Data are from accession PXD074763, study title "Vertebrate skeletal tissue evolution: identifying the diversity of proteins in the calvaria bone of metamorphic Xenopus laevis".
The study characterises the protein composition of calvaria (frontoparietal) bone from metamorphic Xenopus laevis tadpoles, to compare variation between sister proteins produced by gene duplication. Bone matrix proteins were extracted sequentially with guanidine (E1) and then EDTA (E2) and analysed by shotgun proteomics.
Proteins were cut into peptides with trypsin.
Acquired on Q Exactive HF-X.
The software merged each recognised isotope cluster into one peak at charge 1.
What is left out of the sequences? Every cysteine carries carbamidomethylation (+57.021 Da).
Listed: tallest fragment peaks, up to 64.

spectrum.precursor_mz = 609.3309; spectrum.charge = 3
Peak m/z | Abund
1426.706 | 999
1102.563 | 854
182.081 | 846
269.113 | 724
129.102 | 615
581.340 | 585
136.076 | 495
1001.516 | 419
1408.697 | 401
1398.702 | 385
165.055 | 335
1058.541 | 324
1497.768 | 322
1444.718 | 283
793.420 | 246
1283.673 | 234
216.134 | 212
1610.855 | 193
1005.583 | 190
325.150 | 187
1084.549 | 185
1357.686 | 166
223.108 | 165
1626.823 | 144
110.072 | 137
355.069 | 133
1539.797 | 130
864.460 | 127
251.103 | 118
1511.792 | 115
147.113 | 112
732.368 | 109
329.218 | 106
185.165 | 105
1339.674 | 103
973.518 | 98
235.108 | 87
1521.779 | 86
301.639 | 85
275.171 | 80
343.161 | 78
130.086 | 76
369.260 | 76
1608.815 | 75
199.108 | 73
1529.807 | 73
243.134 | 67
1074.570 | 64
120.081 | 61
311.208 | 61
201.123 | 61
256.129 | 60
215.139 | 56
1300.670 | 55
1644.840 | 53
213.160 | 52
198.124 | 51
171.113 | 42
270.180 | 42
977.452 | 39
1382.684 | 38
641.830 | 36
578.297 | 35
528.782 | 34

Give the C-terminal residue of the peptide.
K, lysine.

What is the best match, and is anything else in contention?
SKIVDYDYNARLIGAK, 99%

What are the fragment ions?
147.113: y1, 275.171: y3, 1005.583: y9, 1283.673: y11, 1398.702: y12, 1497.768: y13, 1610.855: y14, 216.134: b2, 329.218: b3, 129.102: y1-H2O, 130.086: y1-NH3, 201.123: y2-NH3, 198.124: b2-H2O, 199.108: b2-NH3, 311.208: b3-H2O, 136.076: Imm-Y